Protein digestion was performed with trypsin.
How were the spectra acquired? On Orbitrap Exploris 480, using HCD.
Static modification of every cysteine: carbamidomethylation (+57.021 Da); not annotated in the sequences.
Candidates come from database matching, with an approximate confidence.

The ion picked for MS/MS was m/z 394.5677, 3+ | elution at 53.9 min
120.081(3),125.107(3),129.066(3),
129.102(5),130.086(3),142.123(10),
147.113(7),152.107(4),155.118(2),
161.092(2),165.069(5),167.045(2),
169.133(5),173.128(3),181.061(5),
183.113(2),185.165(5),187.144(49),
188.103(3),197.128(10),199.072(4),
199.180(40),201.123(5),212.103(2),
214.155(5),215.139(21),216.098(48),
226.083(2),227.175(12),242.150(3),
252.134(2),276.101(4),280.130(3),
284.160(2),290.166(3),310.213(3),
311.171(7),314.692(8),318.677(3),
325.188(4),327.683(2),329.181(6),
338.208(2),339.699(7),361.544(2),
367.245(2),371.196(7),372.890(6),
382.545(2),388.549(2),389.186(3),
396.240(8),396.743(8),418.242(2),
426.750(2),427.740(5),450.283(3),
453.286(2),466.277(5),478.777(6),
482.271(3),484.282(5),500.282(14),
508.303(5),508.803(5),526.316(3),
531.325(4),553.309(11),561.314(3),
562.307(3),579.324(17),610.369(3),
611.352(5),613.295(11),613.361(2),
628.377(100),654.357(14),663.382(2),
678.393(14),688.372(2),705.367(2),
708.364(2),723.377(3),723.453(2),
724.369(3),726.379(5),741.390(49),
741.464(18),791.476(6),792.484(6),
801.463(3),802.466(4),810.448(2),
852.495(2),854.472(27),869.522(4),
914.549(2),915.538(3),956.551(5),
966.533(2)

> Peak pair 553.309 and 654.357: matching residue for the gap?
Gap 101.048: threonine (T), residue mass 101.048.

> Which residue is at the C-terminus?
K, that is, lysine.

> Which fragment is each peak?
y1 at 147.113 | y3 at 466.277 | y4 at 553.309 | y5 at 654.357 | y5++ at 327.683 | y6 at 741.390 | y6++ at 371.196 | y7 at 854.472 | y7++ at 427.740 | y8++ at 484.282 | b2 at 215.139 | y1-H2O at 129.102 | y1-NH3 at 130.086 | y5-H2O++ at 318.677 | y6-H2O at 723.377 | b2-H2O at 197.128 | b3-H2O at 310.213 | a2 at 187.144

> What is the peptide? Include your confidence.
1. LTLLSTSYRK - secure

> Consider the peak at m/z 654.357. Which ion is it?
You are looking at y5 at m/z 654.357, which corresponds to the last 5 residues (TSYRK), charge 1+.

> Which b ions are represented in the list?
b2.

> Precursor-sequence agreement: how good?
Since the calculated m/z is 394.5678, the error works out to -0.3 ppm.